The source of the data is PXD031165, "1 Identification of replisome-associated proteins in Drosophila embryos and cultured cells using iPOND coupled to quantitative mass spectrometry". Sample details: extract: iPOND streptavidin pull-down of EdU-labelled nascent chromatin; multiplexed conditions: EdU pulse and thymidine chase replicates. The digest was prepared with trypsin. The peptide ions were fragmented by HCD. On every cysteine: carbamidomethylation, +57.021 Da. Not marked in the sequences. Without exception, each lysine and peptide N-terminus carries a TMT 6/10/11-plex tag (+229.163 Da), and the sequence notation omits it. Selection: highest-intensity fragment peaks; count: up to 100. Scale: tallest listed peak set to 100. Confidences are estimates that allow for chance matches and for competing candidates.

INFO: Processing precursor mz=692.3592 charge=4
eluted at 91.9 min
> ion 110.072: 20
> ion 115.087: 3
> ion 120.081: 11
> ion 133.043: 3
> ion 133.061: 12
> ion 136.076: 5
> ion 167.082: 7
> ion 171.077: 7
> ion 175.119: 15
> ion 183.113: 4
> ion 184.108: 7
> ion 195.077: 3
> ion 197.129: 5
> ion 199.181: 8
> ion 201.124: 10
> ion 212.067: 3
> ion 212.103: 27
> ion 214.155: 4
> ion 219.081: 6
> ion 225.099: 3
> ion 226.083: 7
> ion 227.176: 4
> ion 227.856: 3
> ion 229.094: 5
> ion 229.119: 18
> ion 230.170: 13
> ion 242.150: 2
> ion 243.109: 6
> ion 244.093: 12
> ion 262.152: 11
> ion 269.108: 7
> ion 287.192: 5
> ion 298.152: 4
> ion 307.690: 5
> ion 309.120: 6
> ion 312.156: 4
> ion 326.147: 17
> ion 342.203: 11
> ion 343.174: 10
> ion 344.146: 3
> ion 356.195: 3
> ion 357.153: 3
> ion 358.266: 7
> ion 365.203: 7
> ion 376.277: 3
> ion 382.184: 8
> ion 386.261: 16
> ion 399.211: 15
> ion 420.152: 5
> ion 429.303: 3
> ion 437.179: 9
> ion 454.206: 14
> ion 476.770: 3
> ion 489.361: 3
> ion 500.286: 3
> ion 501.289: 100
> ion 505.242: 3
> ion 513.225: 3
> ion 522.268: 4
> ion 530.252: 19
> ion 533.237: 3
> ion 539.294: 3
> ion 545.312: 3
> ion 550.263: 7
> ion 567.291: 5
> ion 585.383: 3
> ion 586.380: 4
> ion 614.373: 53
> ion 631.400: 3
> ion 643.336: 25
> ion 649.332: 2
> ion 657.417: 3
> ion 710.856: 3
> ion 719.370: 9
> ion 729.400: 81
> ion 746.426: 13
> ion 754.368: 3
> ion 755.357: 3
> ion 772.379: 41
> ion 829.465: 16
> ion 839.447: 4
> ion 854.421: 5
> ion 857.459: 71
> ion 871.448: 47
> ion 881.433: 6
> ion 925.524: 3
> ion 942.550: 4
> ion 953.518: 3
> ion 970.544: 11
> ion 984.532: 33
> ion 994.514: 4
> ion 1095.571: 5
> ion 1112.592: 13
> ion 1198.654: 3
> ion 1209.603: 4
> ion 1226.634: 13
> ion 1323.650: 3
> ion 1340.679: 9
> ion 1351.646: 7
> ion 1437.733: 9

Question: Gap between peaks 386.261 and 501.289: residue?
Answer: The two peaks differ by 115.028; this matches aspartate (D), residue mass 115.027.

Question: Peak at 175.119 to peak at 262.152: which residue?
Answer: Gap 87.033: serine (S), residue mass 87.032.

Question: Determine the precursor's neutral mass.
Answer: 2765.408 Da, found by subtracting 1.00728 from the m/z and multiplying the difference by 4.

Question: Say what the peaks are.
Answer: 175.12 is y1 +R, 262.15 is y2 +S, 399.21 is y3 +H, 530.25 is y4 +M, 643.34 is y5 +L, 772.38 is y6 +E, 871.45 is y7 +V, 984.53 is y8 +L, 1112.59 is y9 +Q, 1226.63 is y10 +N, 1340.68 is y11 +N, 1437.73 is y12 +P, 719.37 is y12^2, 567.29 is y19^4, 287.19 is b1 +G, 386.26 is b2 +V, 501.29 is b3 +D, 614.37 is b4 +L, 729.40 is b5 +D, 857.46 is b6 +Q, 970.54 is b7 +L, 1198.65 is b9 +LD, 382.18 is y3-17, 513.23 is y4-17, 754.37 is y6-18, 755.36 is y6-17, 854.42 is y7-17, 1095.57 is y9-17, 1209.60 is y10-17, 1323.65 is y11-17, 710.86 is y12-17^2, 839.45 is b6-18, 953.52 is b7-17, 358.27 is a2, 586.38 is a4, 829.47 is a6, 942.55 is a7, 184.11 is internal-PN-28, 199.18 is internal-LL-28, 201.12 is internal-DL-28, 212.10 is internal-PN, 214.16 is internal-QL-28, 225.10 is internal-HS, 227.18 is internal-LL, 229.09 is internal-NN, 229.12 is internal-DL, 242.15 is internal-QL, 243.11 is internal-NQ, 244.09 is internal-DQ, 269.11 is internal-MH, 326.15 is internal-PNN, 342.20 is internal-LLD, 344.15 is internal-DLD, 356.20 is internal-NQL, 357.15 is internal-NNQ, 454.21 is internal-PNNQ, 110.07 is imm H, 230.17 is intact tag

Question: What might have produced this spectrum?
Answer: GVDLDQLLDMPNNQLVELMHSR, 99%